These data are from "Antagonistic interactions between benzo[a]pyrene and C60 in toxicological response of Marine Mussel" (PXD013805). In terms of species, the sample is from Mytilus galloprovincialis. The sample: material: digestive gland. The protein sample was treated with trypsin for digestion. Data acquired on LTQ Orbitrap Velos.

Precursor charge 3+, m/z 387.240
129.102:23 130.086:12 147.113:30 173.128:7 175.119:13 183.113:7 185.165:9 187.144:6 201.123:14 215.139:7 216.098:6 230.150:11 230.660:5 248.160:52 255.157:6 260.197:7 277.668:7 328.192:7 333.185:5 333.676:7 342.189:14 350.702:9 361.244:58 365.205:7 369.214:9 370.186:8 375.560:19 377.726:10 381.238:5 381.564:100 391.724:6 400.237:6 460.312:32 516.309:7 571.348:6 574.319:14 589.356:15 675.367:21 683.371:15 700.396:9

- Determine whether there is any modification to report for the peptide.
  None to report.

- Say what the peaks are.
  * 147.113 = y1
* 248.160 = y2
* 361.244 = y3
* 460.312 = y4
* 230.660 = y4 2+
* 589.356 = y5
* 516.309 = y9 2+
* 129.102 = b2 2+
* 700.396 = b6
* 350.702 = b6 2+
* 400.237 = b7 2+
* 130.086 = y1-NH3
* 230.150 = y2-H2O
* 277.668 = b5-NH3 2+
* 683.371 = b6-NH3
* 342.189 = b6-NH3 2+
* 391.724 = b7-NH3 2+
* 381.238 = precursor-H2O 3+
* 381.564 = precursor-NH3 3+
* 173.128 = internal VT-CO
* 183.113 = internal VT-H2O
* 187.144 = internal IT-CO
* 201.123 = internal VT
* 215.139 = internal IT
* 216.098 = internal TN

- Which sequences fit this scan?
  1. KKVTNEVITK | 99%

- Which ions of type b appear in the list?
  b2, b6 and b7.

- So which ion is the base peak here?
  Assignment for m/z 381.564: precursor-NH3 3+, i.e. the whole peptide after loss of ammonia.

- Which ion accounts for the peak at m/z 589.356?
  The ion y5 gives the peak at m/z 589.356; it corresponds to the last 5 residues (EVITK), charge 1+.

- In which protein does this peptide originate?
  Large ribosomal subunit protein eL31 (MGAL_10B028372, A0A8B6EU41), residues 14 to 23; it is shared, with other genes numbering 1.